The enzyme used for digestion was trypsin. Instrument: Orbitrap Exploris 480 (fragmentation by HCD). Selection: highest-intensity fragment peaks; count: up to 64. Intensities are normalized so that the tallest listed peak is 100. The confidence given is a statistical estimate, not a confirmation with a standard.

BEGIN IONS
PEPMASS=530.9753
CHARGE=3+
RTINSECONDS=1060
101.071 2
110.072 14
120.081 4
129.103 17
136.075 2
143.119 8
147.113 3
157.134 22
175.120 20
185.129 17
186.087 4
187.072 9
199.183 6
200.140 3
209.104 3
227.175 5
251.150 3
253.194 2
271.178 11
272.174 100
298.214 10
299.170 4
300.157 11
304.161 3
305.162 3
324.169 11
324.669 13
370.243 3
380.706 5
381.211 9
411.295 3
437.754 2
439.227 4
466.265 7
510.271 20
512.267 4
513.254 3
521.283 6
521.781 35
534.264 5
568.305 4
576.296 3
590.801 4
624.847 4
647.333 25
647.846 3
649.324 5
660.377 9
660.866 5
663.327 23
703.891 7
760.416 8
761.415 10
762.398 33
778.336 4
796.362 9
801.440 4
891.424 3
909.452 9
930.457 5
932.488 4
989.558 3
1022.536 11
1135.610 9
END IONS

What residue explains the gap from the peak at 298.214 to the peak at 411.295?
The interval measures 113.081 and matches leucine or isoleucine (L/I), residue mass 113.084.

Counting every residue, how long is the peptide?
It has 14 residues.

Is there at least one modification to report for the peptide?
None to report.

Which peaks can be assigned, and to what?
y2 272.174, a2 157.134, y1 175.120, b2 185.129, immonium H 110.072, b3 298.214, b12++ 660.377, y12++ 703.891, y9++ 534.264, y8 930.457, y10++ 590.801, b4 411.295, b9 989.558, immonium Q 101.071

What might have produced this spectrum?
ALILLHEAQSKDPR, probability 0.99

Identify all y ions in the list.
y1, y2, y8, y9, y10 and y12.

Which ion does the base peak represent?
m/z 272.174 is labelled y2, which refers to the last 2 residues (PR), charge 1+.

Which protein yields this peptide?
N-acetylmuramoyl-L-alanine amidase (C3Y92_10425, A0A4P6I1G1, Solidesulfovibrio carbinolicus), residues 49 to 62.